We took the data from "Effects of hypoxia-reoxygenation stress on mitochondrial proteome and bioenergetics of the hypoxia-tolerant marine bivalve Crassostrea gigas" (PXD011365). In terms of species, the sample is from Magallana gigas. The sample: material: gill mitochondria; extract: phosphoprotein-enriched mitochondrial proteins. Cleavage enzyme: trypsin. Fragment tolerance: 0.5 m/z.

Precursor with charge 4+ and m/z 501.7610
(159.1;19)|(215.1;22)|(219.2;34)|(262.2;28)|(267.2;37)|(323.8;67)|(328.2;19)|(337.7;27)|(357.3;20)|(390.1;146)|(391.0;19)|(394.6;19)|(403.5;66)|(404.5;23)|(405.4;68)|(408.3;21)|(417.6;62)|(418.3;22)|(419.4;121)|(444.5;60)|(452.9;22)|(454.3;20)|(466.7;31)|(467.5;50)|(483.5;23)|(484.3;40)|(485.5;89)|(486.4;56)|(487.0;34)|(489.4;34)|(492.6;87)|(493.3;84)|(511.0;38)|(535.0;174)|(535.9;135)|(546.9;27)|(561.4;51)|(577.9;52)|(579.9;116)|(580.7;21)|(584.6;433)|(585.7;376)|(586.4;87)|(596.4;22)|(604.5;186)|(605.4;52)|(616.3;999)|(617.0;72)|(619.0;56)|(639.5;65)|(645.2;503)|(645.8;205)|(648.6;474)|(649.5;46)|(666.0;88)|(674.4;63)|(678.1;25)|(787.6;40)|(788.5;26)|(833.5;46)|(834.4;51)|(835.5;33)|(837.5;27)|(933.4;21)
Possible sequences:
#1 ASDRPFYFIKEELFNK, probability 99%
Mods: none
Chemical formula: C95H138N22O26
Measured neutral mass: 2003.015 Da
Residues whose order the peaks leave open: D3-F6, I9-L13, F14-K16
Interpreted peaks:
b2 159.1
y3 408.3
b7++ 419.4
b8++ 492.6
y8++ 511.0
y9++ 584.6
b10-H2O++ 604.5
y14+++ 616.3
y15+++ 645.2
y10++ 666.0
b6 674.4
b7 837.5